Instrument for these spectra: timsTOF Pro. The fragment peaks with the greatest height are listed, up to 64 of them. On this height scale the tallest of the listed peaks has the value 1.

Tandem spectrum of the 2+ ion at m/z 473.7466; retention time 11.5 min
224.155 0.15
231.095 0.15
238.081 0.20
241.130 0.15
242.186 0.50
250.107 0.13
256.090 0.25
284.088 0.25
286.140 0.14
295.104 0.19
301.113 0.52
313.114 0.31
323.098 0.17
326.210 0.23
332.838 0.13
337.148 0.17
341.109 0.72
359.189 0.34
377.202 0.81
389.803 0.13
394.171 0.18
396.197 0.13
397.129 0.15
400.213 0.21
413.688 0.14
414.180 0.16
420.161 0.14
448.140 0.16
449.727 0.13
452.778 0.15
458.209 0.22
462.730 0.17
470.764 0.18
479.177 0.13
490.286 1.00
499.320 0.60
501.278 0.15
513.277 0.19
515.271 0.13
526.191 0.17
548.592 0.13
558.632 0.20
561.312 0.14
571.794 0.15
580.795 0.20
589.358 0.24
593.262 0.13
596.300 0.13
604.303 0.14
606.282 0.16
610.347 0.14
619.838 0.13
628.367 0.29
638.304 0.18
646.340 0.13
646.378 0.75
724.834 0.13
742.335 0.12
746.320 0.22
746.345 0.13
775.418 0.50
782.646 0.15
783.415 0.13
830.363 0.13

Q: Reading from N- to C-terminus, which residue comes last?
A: Glutamate (E).

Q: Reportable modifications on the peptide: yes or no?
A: The answer is no.

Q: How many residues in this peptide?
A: 9 residues in total.

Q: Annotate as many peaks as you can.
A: 490.286 is y4; 377.202 is y3; 646.378 is y6; 341.109 is b4-NH3; 301.113 is b3; 775.418 is y7; 359.189 is y3-H2O; 628.367 is y6-H2O; 284.088 is b3-NH3; 589.358 is y5; 400.213 is b8(2+); 231.095 is y2-H2O; 286.140 is int(EGV)

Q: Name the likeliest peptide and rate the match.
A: GNEGVIKTE
Match confidence: 99%

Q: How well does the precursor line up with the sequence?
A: Calculated m/z 473.7456 implies an error of +2.0 ppm.

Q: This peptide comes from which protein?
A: Late embryogenesis abundant protein At3g53040-like (LOC101494467, A0A1S2Y0W2, Cicer arietinum), residues 234 to 242.

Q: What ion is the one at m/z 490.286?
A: m/z 490.286 is due to y4, that is, the last 4 residues (IKTE), charge 1+.